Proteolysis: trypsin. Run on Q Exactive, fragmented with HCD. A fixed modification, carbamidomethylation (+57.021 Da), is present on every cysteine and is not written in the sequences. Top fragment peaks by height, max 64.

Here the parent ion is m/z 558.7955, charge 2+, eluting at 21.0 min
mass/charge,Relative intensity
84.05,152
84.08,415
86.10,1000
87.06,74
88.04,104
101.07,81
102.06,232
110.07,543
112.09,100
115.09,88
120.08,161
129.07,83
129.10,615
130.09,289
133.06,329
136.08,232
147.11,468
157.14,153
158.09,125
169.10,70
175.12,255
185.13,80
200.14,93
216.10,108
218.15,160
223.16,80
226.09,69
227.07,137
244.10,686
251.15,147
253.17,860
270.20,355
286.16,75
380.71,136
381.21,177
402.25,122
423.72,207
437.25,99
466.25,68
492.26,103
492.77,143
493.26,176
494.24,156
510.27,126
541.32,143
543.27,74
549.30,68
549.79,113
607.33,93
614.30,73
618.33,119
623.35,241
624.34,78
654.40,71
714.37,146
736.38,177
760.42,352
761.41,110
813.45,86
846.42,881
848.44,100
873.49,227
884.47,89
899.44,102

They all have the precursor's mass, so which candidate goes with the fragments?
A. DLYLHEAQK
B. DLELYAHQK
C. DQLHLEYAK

Choice C, DQLHLEYAK.

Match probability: 99%
Fragment ions: 84.05 is immonium E-H2O | 84.08 is immonium K-NH3 | 86.10 is immonium L/I | 88.04 is a1 | 101.07 is immonium Q | 102.06 is immonium E | 110.07 is immonium H | 129.10 is y1-H2O | 130.09 is y1-NH3 | 136.08 is immonium Y | 147.11 is y1 | 200.14 is y2-H2O | 216.10 is a2 | 218.15 is y2 | 223.16 is internal LH-CO | 226.09 is b2-H2O | 227.07 is b2-NH3 | 244.10 is b2 | 251.15 is internal LH | 380.71 is y6 2+ | 381.21 is y3 | 437.25 is y7 2+ | 466.25 is a4 | 492.77 is y8-NH3 2+ | 494.24 is b4 | 510.27 is y4 | 549.79 is p-H2O 2+ | 607.33 is b5 | 623.35 is y5 | 736.38 is b6 | 760.42 is y6 | 873.49 is y7 | 899.44 is b7